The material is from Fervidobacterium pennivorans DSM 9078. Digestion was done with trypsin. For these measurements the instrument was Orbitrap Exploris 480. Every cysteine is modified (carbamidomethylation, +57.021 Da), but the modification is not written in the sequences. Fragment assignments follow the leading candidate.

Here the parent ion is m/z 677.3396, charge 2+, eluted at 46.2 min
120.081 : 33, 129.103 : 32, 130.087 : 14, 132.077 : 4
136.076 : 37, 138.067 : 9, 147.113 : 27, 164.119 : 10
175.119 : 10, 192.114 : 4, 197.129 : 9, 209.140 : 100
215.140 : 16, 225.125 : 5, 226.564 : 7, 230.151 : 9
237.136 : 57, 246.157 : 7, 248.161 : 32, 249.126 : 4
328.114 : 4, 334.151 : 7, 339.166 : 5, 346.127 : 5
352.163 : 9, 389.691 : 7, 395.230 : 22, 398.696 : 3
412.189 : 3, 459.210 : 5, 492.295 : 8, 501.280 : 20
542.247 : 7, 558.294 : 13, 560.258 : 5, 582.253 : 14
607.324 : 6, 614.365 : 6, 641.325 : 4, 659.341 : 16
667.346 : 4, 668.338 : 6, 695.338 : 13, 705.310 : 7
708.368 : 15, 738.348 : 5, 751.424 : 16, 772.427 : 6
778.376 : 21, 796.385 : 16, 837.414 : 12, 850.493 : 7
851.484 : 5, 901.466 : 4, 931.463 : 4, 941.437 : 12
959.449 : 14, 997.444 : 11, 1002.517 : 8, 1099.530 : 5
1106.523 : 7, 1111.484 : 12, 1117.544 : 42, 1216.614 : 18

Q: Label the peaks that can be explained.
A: y1 = 147.113, y2 = 248.161, y3 = 395.230, y4 = 558.294, y5 = 659.341, y6 = 772.427, y7 = 901.466, y8 = 1002.517, y9 = 1117.544, y10 = 1216.614, b2 = 237.136, b3 = 352.163, b5 = 582.253, b6 = 695.338, b7 = 796.385, b7^2+ = 398.696, b8 = 959.449, b9 = 1106.523, y1-18 = 129.103, y1-17 = 130.087, y2-18 = 230.151, y5-18 = 641.325, y9-18 = 1099.530, b3-18 = 334.151, b6-18^2+ = 339.166, b7-18 = 778.376, b7-18^2+ = 389.691, b8-18 = 941.437, a2 = 209.140, a6 = 667.346, precursor-18^2+ = 668.338, int(IT-18) = 197.129, int(IT) = 215.140, int(FT) = 249.126, int(DTE-18) = 328.114, int(DTE) = 346.127, int(TYF) = 412.189, int(DTEI) = 459.210, immonium F = 120.081, immonium Y = 136.076

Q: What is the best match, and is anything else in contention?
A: HVDTEITYFTK
How sure: high, 99%

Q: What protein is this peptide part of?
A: UDP-N-acetylmuramoylalanine--D-glutamate ligase (murD, H9UEN3), residues 86 to 96.